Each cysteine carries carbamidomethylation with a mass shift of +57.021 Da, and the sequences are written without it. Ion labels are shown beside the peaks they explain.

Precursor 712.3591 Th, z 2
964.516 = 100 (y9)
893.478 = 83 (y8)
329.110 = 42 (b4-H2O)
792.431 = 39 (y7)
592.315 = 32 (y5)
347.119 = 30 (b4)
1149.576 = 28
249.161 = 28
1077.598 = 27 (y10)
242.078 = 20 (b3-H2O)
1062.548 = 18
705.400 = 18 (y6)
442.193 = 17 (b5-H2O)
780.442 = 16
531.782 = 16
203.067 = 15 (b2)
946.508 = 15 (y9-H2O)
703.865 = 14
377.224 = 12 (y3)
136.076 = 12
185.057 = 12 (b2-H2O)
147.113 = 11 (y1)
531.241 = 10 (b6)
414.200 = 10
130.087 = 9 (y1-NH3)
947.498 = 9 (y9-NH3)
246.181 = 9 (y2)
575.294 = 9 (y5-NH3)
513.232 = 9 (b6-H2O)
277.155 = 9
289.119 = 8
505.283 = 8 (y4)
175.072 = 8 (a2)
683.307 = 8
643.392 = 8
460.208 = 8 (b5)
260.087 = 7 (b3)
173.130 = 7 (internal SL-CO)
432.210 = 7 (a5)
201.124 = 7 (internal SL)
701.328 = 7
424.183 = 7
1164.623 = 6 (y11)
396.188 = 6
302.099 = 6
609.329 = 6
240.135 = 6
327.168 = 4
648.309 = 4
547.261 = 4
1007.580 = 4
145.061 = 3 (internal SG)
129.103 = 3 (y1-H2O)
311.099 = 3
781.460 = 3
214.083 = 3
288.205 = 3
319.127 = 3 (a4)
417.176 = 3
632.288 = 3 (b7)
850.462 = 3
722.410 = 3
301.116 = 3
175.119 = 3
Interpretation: DSGSLATSISQMVK, almost certain, 99%
Formula: C58H102N16O23S; Calculated monoisotopic mass: 1422.7024 Da; Mass error: +0.8 ppm; Matched intensity: 70%; Bond coverage: 12 of 13; Measured neutral mass: 1422.704 Da

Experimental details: Sample origin: Homo sapiens. Fragment ions were generated by HCD.